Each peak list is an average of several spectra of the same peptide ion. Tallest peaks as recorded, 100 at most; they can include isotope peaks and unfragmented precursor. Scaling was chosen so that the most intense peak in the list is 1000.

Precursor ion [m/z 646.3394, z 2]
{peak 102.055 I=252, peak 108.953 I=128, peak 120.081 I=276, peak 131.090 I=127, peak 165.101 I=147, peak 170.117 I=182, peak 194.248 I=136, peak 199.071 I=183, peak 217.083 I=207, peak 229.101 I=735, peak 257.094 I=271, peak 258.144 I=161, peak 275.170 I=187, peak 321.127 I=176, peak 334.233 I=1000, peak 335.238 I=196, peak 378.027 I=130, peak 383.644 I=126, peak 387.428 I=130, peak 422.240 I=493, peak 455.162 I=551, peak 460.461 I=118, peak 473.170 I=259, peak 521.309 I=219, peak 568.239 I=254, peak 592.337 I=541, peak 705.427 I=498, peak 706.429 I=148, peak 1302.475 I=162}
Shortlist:
1) C[+57.0215]IESPIAVFQK: very high, 99%
Modified residues: carbamidomethylation on C1 | Chemical formula: C58H94N14O17S | Calculated monoisotopic mass: 1290.6642 Da | Residues whose order the peaks leave open: C1-P5, Q10-K11
Ion assignments:
- y2, 275.17
- y3, 422.24
- y4, 521.31
- y5, 592.34
- y6, 705.43
- y2-NH3, 258.14
- imm. E, 102.06
- imm. F, 120.08
- y6 isotope, 706.43

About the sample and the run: In terms of species, the sample is from Mus musculus. How were the ions fragmented? By HCD.